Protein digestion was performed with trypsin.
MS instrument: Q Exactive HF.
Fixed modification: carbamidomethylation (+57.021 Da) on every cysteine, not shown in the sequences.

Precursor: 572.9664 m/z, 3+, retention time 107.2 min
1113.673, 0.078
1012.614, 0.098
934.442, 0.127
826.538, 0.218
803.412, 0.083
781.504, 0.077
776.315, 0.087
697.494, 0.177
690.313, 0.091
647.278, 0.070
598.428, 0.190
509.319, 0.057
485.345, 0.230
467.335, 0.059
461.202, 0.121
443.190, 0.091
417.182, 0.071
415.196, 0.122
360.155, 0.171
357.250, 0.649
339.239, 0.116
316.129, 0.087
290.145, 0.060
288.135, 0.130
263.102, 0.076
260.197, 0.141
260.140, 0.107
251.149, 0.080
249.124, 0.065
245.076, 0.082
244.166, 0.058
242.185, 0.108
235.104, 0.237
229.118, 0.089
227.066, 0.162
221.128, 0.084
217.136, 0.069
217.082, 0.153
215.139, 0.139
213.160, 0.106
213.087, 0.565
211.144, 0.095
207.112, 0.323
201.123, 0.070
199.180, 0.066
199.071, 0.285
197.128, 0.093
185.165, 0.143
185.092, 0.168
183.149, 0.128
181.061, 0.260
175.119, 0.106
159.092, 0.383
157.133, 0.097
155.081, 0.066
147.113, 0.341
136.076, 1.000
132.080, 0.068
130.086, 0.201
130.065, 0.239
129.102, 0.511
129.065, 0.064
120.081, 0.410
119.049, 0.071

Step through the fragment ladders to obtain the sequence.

For the precursor at m/z 572.9664 in charge state 3+, the neutral mass is 1715.877 Da.

y ladder, read from the C-terminal end, beginning with water plus a proton (19.018):
y1 147.113: +128.095 = K
y2 260.197: +113.084 = L/I
y3 357.250: +97.053 = P
y4 485.345: +128.095 = K
y5 598.428: +113.083 = L/I
y6 697.494: +99.066 = V
y7 826.538: +129.044 = E
y8 1012.614: +186.076 = W
y9 1113.673: +101.059 = T
The last y ion falls 603.21 short of MH+, which corresponds to a gap, not read here

These singly charged ions give only part of the sequence: <gap 603.21>TWEVLKPLK. L is written for L/I.

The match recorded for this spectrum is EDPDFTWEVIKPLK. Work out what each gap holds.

- EDPDF: calculated 603.218, observed 603.21
The whole peptide comes to 1715.877 Da, against 1715.877 measured.

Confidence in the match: 99%
Interpreted peaks: 120.081 imm. F; 129.102 y1-H2O; 130.086 y1-NH3; 147.113 y1; 159.092 imm. W; 217.082 a2; 227.066 b2-H2O; 242.185 y2-H2O; 245.076 b2; 260.197 y2; 339.239 y3-H2O; 357.250 y3; 360.155 internal-PDF; 415.196 internal-WEV; 461.202 internal-PDFT; 467.335 y4-H2O; 485.345 y4; 598.428 y5; 647.278 internal-PDFTW; 697.494 y6; 826.538 y7; 1012.614 y8; 1113.673 y9